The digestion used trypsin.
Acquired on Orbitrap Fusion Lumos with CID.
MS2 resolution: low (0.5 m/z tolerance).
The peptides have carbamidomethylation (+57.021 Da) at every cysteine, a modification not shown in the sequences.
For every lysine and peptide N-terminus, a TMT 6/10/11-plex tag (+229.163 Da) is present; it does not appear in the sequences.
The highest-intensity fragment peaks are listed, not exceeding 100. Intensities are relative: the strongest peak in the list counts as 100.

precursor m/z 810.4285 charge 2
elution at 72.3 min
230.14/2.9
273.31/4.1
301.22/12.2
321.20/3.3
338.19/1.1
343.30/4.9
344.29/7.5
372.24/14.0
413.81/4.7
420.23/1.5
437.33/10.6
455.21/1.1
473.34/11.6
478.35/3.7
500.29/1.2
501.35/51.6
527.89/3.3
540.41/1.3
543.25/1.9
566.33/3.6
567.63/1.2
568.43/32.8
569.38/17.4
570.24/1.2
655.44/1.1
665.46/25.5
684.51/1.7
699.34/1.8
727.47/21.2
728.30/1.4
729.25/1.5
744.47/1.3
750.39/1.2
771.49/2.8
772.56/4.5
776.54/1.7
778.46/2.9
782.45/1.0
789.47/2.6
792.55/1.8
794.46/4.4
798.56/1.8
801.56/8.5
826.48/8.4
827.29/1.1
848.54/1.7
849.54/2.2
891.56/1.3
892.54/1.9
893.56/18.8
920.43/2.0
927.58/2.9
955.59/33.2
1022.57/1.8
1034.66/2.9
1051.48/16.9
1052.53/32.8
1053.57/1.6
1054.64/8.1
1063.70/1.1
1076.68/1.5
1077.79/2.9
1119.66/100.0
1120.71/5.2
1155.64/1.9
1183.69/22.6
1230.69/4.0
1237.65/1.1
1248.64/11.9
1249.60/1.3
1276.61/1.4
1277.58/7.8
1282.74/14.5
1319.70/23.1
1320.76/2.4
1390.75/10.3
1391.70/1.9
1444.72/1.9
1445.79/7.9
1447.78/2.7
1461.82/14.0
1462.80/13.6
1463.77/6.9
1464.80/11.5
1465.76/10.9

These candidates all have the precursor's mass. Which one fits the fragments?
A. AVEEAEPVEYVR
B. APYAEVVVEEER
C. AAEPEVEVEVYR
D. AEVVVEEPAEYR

Option C.

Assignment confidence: 99%
Peak annotations:
ion	m/z
a1	273.31
b1	301.22
y2-NH3	321.20
a2	344.29
b2	372.24
y3	437.33
a3	473.34
b3	501.35
y4	566.33
y5	665.46
b5	727.47
b5 M+1	728.30
y6	794.46
precursor-H2O^2	801.56
b6	826.48
b6 M+1	827.29
y7	893.56
a7	927.58
b7	955.59
b8	1054.64
y9	1119.66
y9 M+1	1120.71
b9	1183.69
y10-H2O	1230.69
y10	1248.64
y10 M+1	1249.60
b10	1282.74
y11	1319.70
y11 M+1	1320.76
b11	1445.79